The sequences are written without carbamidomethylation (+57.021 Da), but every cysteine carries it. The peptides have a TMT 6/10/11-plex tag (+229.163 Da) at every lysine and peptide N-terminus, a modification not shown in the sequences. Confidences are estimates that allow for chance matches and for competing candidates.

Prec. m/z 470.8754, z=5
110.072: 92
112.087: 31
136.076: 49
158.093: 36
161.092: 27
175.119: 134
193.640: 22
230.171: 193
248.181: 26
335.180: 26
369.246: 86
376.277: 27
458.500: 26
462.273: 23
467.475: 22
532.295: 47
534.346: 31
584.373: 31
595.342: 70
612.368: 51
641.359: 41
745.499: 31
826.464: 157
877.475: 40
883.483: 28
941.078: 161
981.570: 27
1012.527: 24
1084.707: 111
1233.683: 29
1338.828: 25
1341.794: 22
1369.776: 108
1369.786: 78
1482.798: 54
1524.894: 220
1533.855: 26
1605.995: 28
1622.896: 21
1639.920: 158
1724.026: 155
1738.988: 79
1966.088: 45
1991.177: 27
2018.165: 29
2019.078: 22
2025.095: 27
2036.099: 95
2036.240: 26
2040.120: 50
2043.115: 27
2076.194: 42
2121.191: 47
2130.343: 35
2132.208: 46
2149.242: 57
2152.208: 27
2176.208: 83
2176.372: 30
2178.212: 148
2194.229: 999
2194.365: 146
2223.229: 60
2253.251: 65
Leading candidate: RPEVDGEKYQKGTR (99%)
Mods: only the fixed ones
Molecular formula: C94[13C]12H175N26[15N]3O30
Precursor mass error: +1.4 ppm
Matched intensity: 31%
Bonds covered: 9 of 13
Protein: Small ribosomal subunit protein bS1m (MRPS28, Q9Y2Q9)
Residues: 126-139
Protein's organism: Homo sapiens
Measured neutral mass: 2349.341 Da
Stretches of unproven order: P2-E3, Y9-K11, G12-T13
Ion assignments: 175.119 (y1); 981.570 (y6); 1338.828 (y7); 1524.894 (y9); 1639.920 (y10); 1738.988 (y11); 193.640 (b1^2); 612.368 (b3); 826.464 (b5); 883.483 (b6); 1012.527 (b7); 1369.786 (b8); 2018.165 (b11); 158.093 (y1-NH3); 1622.896 (y10-NH3); 595.342 (b3-NH3); 584.373 (a3); 1341.794 (a8); 467.475 (precursor-NH3^5); 112.087 (R-NH3 immonium); 136.076 (Y immonium); 230.171 (intact tag)

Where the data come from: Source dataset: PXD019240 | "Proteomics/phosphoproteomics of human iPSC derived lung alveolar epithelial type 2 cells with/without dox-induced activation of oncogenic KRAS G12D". Sample species: Homo sapiens. Sample conditions: strain: iPSC line with NKX2-1 GFP and SFTPC tdTomato reporters; material: iPSC-derived alveolar epithelial type 2 cells; genotype: doxycycline-inducible KRAS G12D in AAVS1; extract: whole proteome; tmt mix: doxycycline vs vehicle. For digestion, trypsin was used. Source instrument: Q Exactive HF-X. Fragment m/z values are singly charged equivalents where a charge could be assigned, and as recorded otherwise.